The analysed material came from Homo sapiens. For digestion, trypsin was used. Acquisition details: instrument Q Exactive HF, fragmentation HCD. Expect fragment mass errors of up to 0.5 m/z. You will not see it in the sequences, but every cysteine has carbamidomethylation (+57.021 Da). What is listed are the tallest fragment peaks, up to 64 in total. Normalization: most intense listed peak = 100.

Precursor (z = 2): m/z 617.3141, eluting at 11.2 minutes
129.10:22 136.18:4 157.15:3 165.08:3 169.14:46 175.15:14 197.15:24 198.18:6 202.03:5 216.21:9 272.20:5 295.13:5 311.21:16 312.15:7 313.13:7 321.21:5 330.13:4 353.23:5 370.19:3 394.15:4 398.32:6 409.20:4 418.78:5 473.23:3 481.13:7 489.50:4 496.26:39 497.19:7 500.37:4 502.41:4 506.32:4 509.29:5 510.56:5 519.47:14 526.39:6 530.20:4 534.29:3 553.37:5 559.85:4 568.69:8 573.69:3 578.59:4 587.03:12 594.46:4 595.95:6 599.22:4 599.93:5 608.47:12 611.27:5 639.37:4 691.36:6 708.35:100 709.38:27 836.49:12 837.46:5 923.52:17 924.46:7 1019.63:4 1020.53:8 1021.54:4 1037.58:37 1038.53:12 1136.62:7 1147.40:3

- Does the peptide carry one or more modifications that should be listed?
  None.

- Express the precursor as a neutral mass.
  That works out to 1232.614 Da: (m/z − 1.00728) × 2.

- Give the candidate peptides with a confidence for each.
  PVNSKPDSAYR
Confidence: confident, 99%
Not ruled out: n/a

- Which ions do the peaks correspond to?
  708.35 is y6, 169.14 is a2, 496.26 is y4, 1037.58 is y9, 709.38 is y6 isotope, 197.15 is b2, 923.52 is y8, 311.21 is b3, 175.15 is y1, 519.47 is y9++, 836.49 is y7, 1038.53 is y9 isotope, 608.47 is p-H2O++, 568.69 is y10++, 1020.53 is y9-NH3, 924.46 is y8 isotope, 497.19 is y4 isotope, 1136.62 is y10, 398.32 is b4, 526.39 is b5, 691.36 is y6-NH3, 611.27 is y5, 509.29 is b5-NH3, 321.21 is y2-NH3, 837.46 is y7 isotope, 418.78 is y7++, 136.18 is Y immonium, 1019.63 is y9-H2O, 409.20 is y3, 1021.54 is y9-NH3 isotope, 157.15 is y1-H2O

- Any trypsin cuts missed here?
  The peptide contains none.

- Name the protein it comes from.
  Fatty acid CoA ligase Acsl3 (ACSL3, O95573), residues 59 to 69.